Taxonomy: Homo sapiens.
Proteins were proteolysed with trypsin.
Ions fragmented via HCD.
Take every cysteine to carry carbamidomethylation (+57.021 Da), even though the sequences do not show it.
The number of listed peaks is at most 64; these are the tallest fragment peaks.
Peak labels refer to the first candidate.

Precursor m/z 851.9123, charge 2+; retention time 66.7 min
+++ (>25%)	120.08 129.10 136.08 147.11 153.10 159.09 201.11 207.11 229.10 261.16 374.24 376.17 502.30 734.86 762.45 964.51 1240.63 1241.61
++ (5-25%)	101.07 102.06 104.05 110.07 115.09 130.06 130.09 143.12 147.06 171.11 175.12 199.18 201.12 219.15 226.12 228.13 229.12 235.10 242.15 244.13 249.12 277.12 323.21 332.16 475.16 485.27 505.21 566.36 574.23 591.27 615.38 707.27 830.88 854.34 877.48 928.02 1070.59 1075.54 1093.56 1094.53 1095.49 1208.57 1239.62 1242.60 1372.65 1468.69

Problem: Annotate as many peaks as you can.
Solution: 101.07 = Q immonium, 102.06 = E immonium, 104.05 = M immonium, 120.08 = F immonium, 129.10 = y1-H2O, 130.09 = y1-NH3, 136.08 = Y immonium, 147.11 = y1, 201.11 = int PM-CO, 207.11 = a2, 228.13 = int IN, 229.10 = int PM, 235.10 = b2, 242.15 = int IQ, 244.13 = y2-NH3, 249.12 = int FE-CO, 261.16 = y2, 277.12 = int FE, 332.16 = b3, 374.24 = y3, 376.17 = int PMF, 485.27 = y4-NH3, 502.30 = y4, 505.21 = int PMFE, 615.38 = y5, 707.27 = int PMFESN[Deamidated], 734.86 = y12 2+, 762.45 = y6, 877.48 = y7, 964.51 = y8, 1075.54 = y9-H2O, 1093.56 = y9, 1240.63 = y10, 1468.69 = y12

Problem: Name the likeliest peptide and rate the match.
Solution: YAPMFESN[Deamidated]FIQINK 99%

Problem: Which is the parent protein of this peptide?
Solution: Golgi-associated RAB2 interactor protein 3 (GARIN3, Q8TC56), residues 43 to 56.

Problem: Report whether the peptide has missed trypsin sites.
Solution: The peptide contains none.

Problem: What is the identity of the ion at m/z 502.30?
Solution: The peak at m/z 502.30 comes from y4, that is, the last 4 residues (QINK), charge 1+.